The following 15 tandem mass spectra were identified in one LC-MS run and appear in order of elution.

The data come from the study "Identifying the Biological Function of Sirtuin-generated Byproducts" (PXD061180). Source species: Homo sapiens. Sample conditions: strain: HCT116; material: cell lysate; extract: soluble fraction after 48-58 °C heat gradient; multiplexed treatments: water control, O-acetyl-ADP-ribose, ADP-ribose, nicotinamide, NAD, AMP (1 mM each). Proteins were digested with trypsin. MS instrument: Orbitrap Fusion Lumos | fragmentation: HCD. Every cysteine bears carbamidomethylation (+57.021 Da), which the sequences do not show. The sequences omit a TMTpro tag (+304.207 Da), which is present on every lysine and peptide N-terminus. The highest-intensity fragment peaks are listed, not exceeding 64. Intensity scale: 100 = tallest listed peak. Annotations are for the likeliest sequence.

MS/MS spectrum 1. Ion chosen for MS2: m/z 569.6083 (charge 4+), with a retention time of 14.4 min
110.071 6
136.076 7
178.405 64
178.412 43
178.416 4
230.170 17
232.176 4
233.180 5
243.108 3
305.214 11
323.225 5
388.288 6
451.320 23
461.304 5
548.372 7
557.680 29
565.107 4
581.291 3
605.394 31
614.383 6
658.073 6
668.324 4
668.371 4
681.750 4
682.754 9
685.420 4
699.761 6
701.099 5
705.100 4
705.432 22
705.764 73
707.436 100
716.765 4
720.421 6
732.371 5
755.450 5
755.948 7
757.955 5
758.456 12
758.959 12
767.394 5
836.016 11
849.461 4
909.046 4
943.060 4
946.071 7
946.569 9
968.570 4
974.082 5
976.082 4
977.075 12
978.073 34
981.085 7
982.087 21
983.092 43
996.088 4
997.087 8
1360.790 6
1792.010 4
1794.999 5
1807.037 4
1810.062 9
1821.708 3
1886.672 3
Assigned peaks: 305.214 is cleaved tag, 451.320 is y(1), 548.372 is y(2), 557.680 is b(7)³⁺, 565.107 is precursor-H2O⁴⁺, 605.394 is y(3), 720.421 is y(4), 836.016 is b(7)²⁺, 849.461 is y(5)
Top hit: SGKKLEDGPK - 90%
Cleavages seen: 5 of 9

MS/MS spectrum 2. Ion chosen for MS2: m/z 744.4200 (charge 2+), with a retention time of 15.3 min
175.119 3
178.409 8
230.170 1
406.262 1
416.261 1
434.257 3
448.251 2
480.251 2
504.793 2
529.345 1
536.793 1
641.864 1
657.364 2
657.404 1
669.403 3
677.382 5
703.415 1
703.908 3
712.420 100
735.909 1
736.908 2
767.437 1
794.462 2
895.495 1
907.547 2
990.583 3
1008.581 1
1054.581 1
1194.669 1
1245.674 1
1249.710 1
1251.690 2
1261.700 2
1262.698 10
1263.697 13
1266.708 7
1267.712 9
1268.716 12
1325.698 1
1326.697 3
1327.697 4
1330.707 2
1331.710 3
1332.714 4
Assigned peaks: 175.119 is y(1), 406.262 is a(1), 416.261 is y(3), 434.257 is b(1), 480.251 is b(5)²⁺, 529.345 is y(4), 536.793 is b(6)²⁺, 657.364 is b(8)²⁺, 657.404 is y(5), 712.420 is precursor-CH4SO²⁺, 735.909 is precursor-NH3²⁺, 767.437 is b(4)-CH4SO, 794.462 is y(6), 895.495 is b(5)-CH4SO, 907.547 is y(7), 990.583 is y(8)-CH4SO, 1008.581 is b(6)-CH4SO, 1054.581 is y(8)
Top hit: EM[+15.9949]LHQIIQR - 90%
Cleavages seen: 7 of 8

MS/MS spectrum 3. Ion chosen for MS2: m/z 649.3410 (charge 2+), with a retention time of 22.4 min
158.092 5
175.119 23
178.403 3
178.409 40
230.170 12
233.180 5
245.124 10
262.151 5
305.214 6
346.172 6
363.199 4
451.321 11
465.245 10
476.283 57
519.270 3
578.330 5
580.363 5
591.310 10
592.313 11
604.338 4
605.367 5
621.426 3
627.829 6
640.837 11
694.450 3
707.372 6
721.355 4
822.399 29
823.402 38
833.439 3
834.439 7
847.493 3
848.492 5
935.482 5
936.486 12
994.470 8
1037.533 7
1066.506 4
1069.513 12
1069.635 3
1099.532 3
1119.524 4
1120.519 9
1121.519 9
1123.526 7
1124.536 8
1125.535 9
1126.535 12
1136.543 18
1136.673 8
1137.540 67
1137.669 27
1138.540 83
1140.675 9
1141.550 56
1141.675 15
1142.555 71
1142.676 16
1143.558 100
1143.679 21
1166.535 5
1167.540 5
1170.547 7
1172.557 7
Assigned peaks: 158.092 is y(1)-NH3, 175.119 is y(1), 245.124 is y(2)-NH3, 262.151 is y(2), 305.214 is cleaved tag, 346.172 is y(3)-NH3, 363.199 is y(3), 465.245 is b(1), 476.283 is y(4), 578.330 is b(2), 591.310 is y(5), 707.372 is b(3), 822.399 is b(4), 833.439 is y(7), 935.482 is b(5)
Top hit: CLEDLTSR - 99%
Cleavages seen: 7 of 7

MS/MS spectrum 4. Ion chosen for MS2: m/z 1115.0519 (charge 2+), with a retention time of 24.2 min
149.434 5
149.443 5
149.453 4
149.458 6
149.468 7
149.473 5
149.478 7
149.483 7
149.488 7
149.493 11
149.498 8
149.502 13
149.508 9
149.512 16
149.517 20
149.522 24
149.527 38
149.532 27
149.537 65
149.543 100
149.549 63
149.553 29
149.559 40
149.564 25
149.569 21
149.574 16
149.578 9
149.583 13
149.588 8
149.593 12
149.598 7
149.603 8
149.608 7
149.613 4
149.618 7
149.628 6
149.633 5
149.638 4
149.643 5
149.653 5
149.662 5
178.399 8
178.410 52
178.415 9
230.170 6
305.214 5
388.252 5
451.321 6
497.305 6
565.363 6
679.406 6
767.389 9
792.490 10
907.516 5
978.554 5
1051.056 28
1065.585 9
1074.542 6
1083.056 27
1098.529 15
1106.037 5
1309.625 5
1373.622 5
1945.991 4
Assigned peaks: 305.214 is cleaved tag, 451.321 is y(1), 565.363 is y(2), 679.406 is y(3), 767.389 is b(4)-CH4SO, 792.490 is y(4), 907.516 is y(5), 978.554 is y(6), 1065.585 is y(7), 1083.056 is precursor-CH4SO²⁺, 1373.622 is b(10)-CH4SO
Top hit: M[+15.9949]YTDM[+15.9949]SVSADLNNK - 90%
Cleavages seen: 7 of 13

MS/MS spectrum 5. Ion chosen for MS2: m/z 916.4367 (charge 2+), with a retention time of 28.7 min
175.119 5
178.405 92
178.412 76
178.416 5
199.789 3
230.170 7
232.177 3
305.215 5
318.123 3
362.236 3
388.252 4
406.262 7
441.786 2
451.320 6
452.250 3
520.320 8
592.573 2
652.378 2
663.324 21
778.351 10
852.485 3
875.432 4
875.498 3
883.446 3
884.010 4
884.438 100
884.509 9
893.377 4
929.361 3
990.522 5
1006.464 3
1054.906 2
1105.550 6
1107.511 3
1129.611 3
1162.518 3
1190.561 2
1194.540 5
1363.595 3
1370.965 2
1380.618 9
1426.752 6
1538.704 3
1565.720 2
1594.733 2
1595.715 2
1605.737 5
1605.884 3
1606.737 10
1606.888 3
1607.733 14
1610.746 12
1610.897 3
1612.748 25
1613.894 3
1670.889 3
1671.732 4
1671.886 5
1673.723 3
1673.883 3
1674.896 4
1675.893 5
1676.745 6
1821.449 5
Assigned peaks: 175.119 is y(1), 305.215 is cleaved tag, 318.123 is y(2)-NH3, 452.250 is b(1), 663.324 is y(5), 778.351 is y(6), 875.498 is b(5)-CH4SO, 884.438 is precursor-CH4SO²⁺, 893.377 is y(7), 990.522 is b(6)-CH4SO, 1006.464 is y(8), 1105.550 is b(7)-CH4SO, 1107.511 is y(9), 1194.540 is y(10), 1363.595 is y(11)-NH3, 1380.618 is y(11)
Top hit: M[+15.9949]WSTIDDSQICR - 90%
Cleavages seen: 8 of 11

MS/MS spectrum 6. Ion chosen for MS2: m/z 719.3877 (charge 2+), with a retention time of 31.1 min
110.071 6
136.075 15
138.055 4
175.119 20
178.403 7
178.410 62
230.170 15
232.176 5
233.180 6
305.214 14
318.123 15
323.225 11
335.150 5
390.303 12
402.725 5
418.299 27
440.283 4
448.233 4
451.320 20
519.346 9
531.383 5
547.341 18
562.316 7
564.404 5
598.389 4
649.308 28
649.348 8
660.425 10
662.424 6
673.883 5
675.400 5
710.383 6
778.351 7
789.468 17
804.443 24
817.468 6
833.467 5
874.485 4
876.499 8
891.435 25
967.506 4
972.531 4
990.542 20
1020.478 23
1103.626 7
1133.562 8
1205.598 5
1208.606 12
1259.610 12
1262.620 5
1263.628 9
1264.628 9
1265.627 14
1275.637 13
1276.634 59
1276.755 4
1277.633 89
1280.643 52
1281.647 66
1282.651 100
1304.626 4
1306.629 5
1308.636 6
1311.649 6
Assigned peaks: 175.119 is y(1), 305.214 is cleaved tag, 318.123 is y(2)-NH3, 335.150 is y(2), 390.303 is a(1), 418.299 is b(1), 448.233 is y(3), 519.346 is a(2), 547.341 is b(2), 649.308 is y(5), 660.425 is b(3), 710.383 is precursor-H2O²⁺, 778.351 is y(6), 789.468 is b(4), 876.499 is b(5), 891.435 is y(7), 972.531 is b(6)-H2O, 990.542 is b(6), 1020.478 is y(8), 1103.626 is b(7)
Top hit: LEIESNICR - 99%
Cleavages seen: 8 of 8

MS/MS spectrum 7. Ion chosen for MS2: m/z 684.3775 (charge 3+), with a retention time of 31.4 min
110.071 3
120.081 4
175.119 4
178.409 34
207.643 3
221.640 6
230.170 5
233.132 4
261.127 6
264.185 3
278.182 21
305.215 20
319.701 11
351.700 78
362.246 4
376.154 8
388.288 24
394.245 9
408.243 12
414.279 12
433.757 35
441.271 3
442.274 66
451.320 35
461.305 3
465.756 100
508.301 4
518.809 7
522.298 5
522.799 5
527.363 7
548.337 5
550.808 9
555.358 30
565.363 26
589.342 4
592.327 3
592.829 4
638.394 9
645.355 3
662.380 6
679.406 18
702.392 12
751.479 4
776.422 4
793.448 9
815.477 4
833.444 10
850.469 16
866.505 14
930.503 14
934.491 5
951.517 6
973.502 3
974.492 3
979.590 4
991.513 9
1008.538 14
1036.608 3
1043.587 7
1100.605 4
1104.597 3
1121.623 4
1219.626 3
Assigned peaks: 110.071 is imm H, 221.640 is b(1)²⁺, 233.132 is int(IM[+15.9949]-CO), 261.127 is int(IM[+15.9949]), 278.182 is b(2)²⁺, 305.215 is cleaved tag, 351.700 is b(3)²⁺, 376.154 is int(M[+15.9949]ID), 408.243 is b(4)²⁺, 414.279 is a(1), 442.274 is b(1), 451.320 is y(1), 465.756 is b(5)²⁺, 522.298 is b(6)²⁺, 522.799 is b(6)²⁺ M+1, 527.363 is a(2), 548.337 is y(2)-NH3, 550.808 is b(7)²⁺, 555.358 is b(2), 565.363 is y(2), 592.327 is b(8)-H2O²⁺, 592.829 is b(8)-H2O²⁺ M+1, 638.394 is b(3)-CH4SO, 662.380 is y(3)-NH3, 679.406 is y(3), 702.392 is b(3), 751.479 is b(4)-CH4SO, 776.422 is y(4)-NH3, 793.448 is y(4), 815.477 is b(4), 833.444 is y(5)-NH3, 850.469 is y(5), 866.505 is b(5)-CH4SO, 930.503 is b(5), 934.491 is y(6)-NH3, 951.517 is y(6), 979.590 is b(6)-CH4SO, 991.513 is y(7)-NH3, 1008.538 is y(7), 1036.608 is b(7)-CH4SO, 1043.587 is b(6), 1100.605 is b(7), 1104.597 is y(8)-NH3, 1121.623 is y(8), 1219.626 is y(9)-NH3
Top hit: HIM[+15.9949]IDLGTGNNNK - 99%
Cleavages seen: 12 of 12

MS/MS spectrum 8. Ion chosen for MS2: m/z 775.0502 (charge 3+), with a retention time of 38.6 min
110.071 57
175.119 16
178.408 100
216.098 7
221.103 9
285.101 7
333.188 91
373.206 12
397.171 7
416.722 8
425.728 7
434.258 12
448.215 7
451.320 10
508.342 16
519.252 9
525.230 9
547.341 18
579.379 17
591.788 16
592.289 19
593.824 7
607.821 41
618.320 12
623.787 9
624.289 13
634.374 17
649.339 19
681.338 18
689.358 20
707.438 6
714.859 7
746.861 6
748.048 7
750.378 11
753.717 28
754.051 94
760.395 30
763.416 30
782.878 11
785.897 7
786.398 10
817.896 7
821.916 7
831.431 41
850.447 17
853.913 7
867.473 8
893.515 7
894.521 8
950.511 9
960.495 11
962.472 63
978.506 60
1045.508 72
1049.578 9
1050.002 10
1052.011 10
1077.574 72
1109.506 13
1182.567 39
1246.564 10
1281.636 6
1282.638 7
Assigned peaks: 110.071 is imm H, 175.119 is y(1), 216.098 is y(4)-NH3²⁺, 285.101 is int(HM[+15.9949]), 333.188 is y(3), 434.258 is b(1), 448.215 is y(4), 519.252 is y(5), 547.341 is b(2), 591.788 is y(12)-CH4SO²⁺, 592.289 is y(12)-CH4SO²⁺ M+1, 607.821 is b(8)²⁺, 618.320 is y(6), 623.787 is y(12)²⁺, 624.289 is y(12)²⁺ M+1, 634.374 is b(3), 681.338 is b(9)²⁺, 689.358 is y(7), 746.861 is b(10)²⁺, 753.717 is precursor-CH4SO³⁺, 760.395 is y(8), 763.416 is b(4), 817.896 is b(12)²⁺, 831.431 is y(9), 850.447 is b(5), 950.511 is a(6), 960.495 is b(6)-H2O, 962.472 is y(10), 978.506 is b(6), 1045.508 is y(11)-CH4SO, 1049.578 is a(7), 1077.574 is b(7), 1109.506 is y(11), 1182.567 is y(12)-CH4SO, 1246.564 is y(12), 1281.636 is y(13)-CH4SO, 1282.638 is y(13)-CH4SO M+1
Top hit: ELSESQVHM[+15.9949]MAAAVADGTR - 99%
Cleavages seen: 17 of 18

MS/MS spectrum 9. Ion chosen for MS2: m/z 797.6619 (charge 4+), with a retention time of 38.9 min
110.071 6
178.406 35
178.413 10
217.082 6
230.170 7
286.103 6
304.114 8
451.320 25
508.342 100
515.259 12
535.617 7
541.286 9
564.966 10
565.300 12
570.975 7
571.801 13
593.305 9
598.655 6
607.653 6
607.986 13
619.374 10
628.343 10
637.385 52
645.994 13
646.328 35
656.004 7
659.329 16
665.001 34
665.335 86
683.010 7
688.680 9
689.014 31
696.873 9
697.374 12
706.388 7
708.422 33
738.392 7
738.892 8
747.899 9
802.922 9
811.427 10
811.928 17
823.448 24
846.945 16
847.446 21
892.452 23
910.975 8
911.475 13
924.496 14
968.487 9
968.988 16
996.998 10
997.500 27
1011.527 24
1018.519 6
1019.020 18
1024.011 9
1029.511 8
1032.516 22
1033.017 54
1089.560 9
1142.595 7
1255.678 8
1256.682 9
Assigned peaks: 110.071 is imm H, 217.082 is int(TD), 286.103 is int(STD-H2O), 304.114 is int(STD), 451.320 is y(1), 508.342 is y(2), 515.259 is b(7)²⁺, 541.286 is b(12)³⁺, 564.966 is b(13)³⁺, 565.300 is b(13)³⁺ M+1, 571.801 is b(8)²⁺, 593.305 is b(3), 607.653 is b(14)³⁺, 619.374 is y(3)-H2O, 628.343 is b(9)²⁺, 637.385 is y(3), 645.994 is b(15)³⁺, 665.001 is b(16)³⁺, 688.680 is b(17)³⁺, 696.873 is b(10)²⁺, 697.374 is b(10)²⁺ M+1, 706.388 is b(4), 708.422 is y(4), 738.392 is b(11)-H2O²⁺, 738.892 is b(11)-H2O²⁺ M+1, 811.427 is b(12)²⁺, 811.928 is b(12)²⁺ M+1, 823.448 is y(5), 846.945 is b(13)²⁺, 847.446 is b(13)²⁺ M+1, 892.452 is b(6), 910.975 is b(14)²⁺, 911.475 is b(14)²⁺ M+1, 924.496 is y(6), 968.487 is b(15)²⁺, 968.988 is b(15)²⁺ M+1, 996.998 is b(16)²⁺, 1011.527 is y(7), 1024.011 is b(17)-NH3²⁺, 1029.511 is b(7), 1032.516 is b(17)²⁺, 1033.017 is b(17)²⁺ M+1, 1142.595 is b(8), 1255.678 is b(9), 1256.682 is b(9) M+1
Top hit: GCALADHLLHTQAQDGAISTDAEGK - 99%
Cleavages seen: 20 of 24

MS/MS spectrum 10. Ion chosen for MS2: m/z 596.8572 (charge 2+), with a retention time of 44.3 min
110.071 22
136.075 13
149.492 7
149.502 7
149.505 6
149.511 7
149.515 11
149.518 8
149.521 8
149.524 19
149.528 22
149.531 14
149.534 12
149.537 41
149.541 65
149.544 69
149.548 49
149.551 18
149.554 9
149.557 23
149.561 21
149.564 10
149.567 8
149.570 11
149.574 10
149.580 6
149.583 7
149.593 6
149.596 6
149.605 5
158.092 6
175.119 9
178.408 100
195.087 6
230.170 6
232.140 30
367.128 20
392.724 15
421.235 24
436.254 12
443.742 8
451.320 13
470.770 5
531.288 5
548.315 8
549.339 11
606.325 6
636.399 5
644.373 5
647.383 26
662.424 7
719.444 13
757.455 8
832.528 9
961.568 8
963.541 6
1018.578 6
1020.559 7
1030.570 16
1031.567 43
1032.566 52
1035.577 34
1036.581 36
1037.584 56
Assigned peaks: 158.092 is y(1)-NH3, 175.119 is y(1), 436.254 is b(1), 531.288 is y(4), 549.339 is b(2), 644.373 is y(5), 662.424 is b(3), 757.455 is y(6)
Top hit: MLLEINR - 90%
Cleavages seen: 4 of 6

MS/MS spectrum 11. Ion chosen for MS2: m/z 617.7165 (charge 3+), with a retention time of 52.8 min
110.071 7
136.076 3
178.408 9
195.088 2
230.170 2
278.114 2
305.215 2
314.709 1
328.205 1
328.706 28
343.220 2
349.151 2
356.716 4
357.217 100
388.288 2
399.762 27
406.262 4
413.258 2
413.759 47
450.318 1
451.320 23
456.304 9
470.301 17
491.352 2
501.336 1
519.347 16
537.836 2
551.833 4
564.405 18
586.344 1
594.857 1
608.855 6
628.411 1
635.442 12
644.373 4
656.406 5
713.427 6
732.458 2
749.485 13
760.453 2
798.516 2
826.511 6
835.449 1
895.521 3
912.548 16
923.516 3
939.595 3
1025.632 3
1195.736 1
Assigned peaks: 110.071 is imm H, 136.076 is imm Y, 195.088 is int(HG), 278.114 is int(YN), 305.215 is cleaved tag, 328.706 is b(3)²⁺, 349.151 is int(YNA), 357.217 is b(4)²⁺, 406.262 is b(1), 413.759 is b(5)²⁺, 451.320 is y(1), 470.301 is b(6)²⁺, 491.352 is a(2), 501.336 is b(2)-H2O, 519.347 is b(2), 551.833 is b(7)²⁺, 564.405 is y(2), 608.855 is b(8)²⁺, 628.411 is a(3), 635.442 is y(3), 644.373 is b(9)²⁺, 656.406 is b(3), 713.427 is b(4), 732.458 is y(4)-NH3, 749.485 is y(4), 798.516 is a(5), 826.511 is b(5), 895.521 is y(5)-NH3, 912.548 is y(5), 939.595 is b(6), 1025.632 is y(6), 1195.736 is y(8)
Top hit: TIHGLIYNALK - 99%
Cleavages seen: 10 of 10

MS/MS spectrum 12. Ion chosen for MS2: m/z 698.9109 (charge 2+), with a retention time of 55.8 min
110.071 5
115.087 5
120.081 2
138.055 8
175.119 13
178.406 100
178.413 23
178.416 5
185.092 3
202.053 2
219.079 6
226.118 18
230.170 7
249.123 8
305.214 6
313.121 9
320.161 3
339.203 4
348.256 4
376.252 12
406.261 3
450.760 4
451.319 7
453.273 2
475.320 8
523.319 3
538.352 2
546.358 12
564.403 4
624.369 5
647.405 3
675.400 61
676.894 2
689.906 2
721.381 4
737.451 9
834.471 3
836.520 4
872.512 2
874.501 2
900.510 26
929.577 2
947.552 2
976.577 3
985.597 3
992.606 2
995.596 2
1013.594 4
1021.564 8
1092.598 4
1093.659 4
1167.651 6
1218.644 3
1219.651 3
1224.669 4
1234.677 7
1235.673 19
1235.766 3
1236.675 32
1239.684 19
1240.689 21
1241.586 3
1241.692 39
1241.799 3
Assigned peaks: 120.081 is imm F, 175.119 is y(1), 305.214 is cleaved tag, 348.256 is a(1), 376.252 is b(1), 523.319 is b(2), 624.369 is b(3), 689.906 is precursor-H2O²⁺, 737.451 is b(4), 836.520 is b(5), 874.501 is y(8), 976.577 is b(7)-H2O, 1021.564 is y(9), 1093.659 is b(8)
Top hit: AFTLVSAVER - 90%
Cleavages seen: 7 of 9

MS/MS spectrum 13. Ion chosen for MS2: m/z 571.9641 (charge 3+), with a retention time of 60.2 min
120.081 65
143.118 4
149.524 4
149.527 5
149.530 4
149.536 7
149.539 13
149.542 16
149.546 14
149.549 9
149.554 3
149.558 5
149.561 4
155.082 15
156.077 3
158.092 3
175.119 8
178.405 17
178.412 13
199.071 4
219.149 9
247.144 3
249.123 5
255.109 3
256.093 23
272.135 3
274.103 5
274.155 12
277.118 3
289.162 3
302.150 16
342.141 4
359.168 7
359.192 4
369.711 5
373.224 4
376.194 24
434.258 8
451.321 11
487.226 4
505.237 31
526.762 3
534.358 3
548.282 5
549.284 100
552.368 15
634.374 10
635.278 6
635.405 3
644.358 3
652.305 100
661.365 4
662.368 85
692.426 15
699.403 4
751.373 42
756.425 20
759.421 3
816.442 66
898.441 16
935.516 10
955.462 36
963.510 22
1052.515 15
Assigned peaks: 120.081 is imm F, 155.082 is int(PG), 158.092 is y(1)-NH3, 175.119 is y(1), 219.149 is int(FV-CO), 247.144 is int(FV), 249.123 is int(FE-CO), 272.135 is y(2)-NH3, 277.118 is int(FE), 289.162 is y(2), 302.150 is int(PGF), 359.168 is y(3)-NH3, 376.194 is y(3), 434.258 is b(1), 487.226 is y(4)-H2O, 505.237 is y(4), 526.762 is y(9)²⁺, 549.284 is b(2), 634.374 is a(3), 635.278 is y(5)-NH3, 644.358 is b(3)-H2O, 652.305 is y(5), 662.368 is b(3), 751.373 is y(6), 759.421 is b(4), 816.442 is b(5), 898.441 is y(7), 935.516 is a(6), 955.462 is y(8), 963.510 is b(6), 1052.515 is y(9)
Top hit: EDLPGFVFESNR - 99%
Cleavages seen: 11 of 11

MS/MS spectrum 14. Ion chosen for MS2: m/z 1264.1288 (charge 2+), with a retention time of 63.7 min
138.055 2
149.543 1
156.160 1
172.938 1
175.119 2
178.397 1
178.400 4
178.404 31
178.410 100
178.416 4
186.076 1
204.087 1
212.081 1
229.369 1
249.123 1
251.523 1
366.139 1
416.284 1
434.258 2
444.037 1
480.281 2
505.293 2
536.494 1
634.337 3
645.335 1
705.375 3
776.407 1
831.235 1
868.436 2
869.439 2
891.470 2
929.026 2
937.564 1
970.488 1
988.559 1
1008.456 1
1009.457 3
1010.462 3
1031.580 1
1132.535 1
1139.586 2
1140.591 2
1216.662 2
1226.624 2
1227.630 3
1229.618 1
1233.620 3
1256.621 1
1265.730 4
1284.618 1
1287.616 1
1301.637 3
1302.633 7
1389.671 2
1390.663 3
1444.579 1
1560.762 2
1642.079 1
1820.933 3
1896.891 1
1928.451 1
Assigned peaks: 175.119 is y(1), 434.258 is b(1), 505.293 is b(2), 634.337 is b(3), 705.375 is b(4), 868.436 is b(5), 1008.456 is y(8), 1139.586 is b(8), 1140.591 is b(8) M+1, 1226.624 is b(9), 1301.637 is y(11)
Top hit: EAEAYTGLSPPVPSFNCEVR - 90%
Cleavages seen: 9 of 19

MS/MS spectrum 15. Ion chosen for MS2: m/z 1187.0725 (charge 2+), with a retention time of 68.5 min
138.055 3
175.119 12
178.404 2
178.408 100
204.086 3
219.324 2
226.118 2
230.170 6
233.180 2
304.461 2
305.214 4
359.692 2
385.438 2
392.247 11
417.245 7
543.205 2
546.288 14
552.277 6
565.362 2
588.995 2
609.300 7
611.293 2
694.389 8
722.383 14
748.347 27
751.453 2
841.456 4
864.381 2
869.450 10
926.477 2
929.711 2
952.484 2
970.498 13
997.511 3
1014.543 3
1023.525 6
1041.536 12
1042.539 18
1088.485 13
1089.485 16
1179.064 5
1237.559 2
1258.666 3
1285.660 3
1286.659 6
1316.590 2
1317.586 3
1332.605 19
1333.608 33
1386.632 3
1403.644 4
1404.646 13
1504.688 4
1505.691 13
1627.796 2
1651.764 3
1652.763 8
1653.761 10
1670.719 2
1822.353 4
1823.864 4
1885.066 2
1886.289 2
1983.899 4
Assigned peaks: 175.119 is y(1), 305.214 is cleaved tag, 392.247 is b(1), 417.245 is y(3), 543.205 is int(PQDSD), 546.288 is y(4), 552.277 is b(2), 609.300 is b(3), 694.389 is a(4), 722.383 is b(4), 748.347 is y(6), 841.456 is a(5), 869.450 is b(5), 952.484 is b(6)-H2O, 970.498 is b(6), 1023.525 is b(7)-H2O, 1041.536 is b(7), 1088.485 is y(9), 1089.485 is y(9) M+1, 1285.660 is b(9), 1332.605 is y(11), 1403.644 is y(12), 1504.688 is y(13), 1651.764 is y(14)
Top hit: SCGLFTAPFPQDSDELER - 99%
Cleavages seen: 12 of 17